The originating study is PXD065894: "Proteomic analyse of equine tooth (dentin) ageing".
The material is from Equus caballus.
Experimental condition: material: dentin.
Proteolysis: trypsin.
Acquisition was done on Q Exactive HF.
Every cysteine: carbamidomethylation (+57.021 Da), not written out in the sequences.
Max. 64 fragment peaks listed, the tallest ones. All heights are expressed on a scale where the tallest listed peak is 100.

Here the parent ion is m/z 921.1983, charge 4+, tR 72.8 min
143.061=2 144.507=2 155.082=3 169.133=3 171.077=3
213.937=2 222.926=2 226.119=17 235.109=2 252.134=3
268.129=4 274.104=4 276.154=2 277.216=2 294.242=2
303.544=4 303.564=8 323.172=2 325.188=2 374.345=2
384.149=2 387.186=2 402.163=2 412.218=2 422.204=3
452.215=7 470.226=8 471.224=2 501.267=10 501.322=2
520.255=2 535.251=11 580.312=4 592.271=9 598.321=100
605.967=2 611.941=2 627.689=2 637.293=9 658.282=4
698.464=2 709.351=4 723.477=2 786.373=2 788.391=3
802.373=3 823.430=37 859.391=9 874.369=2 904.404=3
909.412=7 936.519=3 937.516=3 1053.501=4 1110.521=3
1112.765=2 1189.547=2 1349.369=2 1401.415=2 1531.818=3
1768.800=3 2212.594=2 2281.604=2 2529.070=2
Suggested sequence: TGDAGPVGP[Oxidation]PGPP[Oxidation]GP[Oxidation]PGPPGPPSGGFDFSFLPQPPQEK - very low, 20% or TGDAGPVGP[Oxidation]P[Oxidation]GPPGP[Oxidation]PGPPGPPSGGFDFSFLPQPPQEK - very low, 10%
Localization is not certain.
Neutral mass: 3680.764 Da
Marked peaks (top candidate): 598.321 [y5], 823.430 [y7], 226.119 [int. PQ], 535.251 [int. P[Oxidation]PGPP[Oxidation]G], 501.267 [y4], 637.293 [b8-H2O], 452.215 [int. PPQE], 274.104 [b3], 268.129 [int. GP[Oxidation]P], 709.351 [y6-NH3], 580.312 [y5-H2O], 171.077 [int. GP[Oxidation]], 937.516 [y8 isotope], 155.082 [int. GP], 422.204 [int. PGPP[Oxidation]G], 252.134 [int. PGP], 936.519 [y8], 387.186 [y3-NH3], 402.163 [b5], 1189.547 [b14], 276.154 [y2], 325.188 [int. AGPV], 323.172 [int. PQP], 384.149 [b5-H2O], 412.218 [y7++], 235.109 [int. FS]